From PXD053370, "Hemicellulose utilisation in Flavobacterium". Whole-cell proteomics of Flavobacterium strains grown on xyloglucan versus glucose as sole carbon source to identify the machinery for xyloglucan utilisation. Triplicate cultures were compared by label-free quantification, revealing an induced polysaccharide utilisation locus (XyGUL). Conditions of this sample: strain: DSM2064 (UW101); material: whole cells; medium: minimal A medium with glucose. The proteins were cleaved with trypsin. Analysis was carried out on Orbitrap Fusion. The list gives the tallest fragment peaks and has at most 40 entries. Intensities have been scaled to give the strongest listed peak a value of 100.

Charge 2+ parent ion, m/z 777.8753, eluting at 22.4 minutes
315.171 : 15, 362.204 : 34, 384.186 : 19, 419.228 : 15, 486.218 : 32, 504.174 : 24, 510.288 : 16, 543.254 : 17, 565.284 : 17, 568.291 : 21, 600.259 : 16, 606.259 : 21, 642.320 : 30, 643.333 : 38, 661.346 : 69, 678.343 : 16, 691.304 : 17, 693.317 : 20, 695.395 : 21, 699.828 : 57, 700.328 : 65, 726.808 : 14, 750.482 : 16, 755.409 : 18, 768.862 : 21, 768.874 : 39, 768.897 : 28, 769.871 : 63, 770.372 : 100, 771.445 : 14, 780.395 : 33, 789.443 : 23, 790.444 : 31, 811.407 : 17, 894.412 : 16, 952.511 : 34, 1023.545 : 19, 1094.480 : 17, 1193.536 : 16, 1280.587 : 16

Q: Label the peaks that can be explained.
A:
m/z 661.346: y6
m/z 700.328: y12^2 iso1
m/z 699.828: y12^2
m/z 768.874: p-H2O^2
m/z 643.333: y6-H2O
m/z 362.204: y3
m/z 952.511: y8
m/z 642.320: y11^2
m/z 789.443: y7
m/z 568.291: y10-NH3^2
m/z 1023.545: y9
m/z 1094.480: b10
m/z 894.412: b8
m/z 1193.536: b11
m/z 1280.587: b12
m/z 771.445: y7-H2O

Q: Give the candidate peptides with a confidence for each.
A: GVDMEAYKAEVSQK
Confidence: 99%
Runners-up: none

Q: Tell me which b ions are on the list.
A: b8, b10, b11 and b12.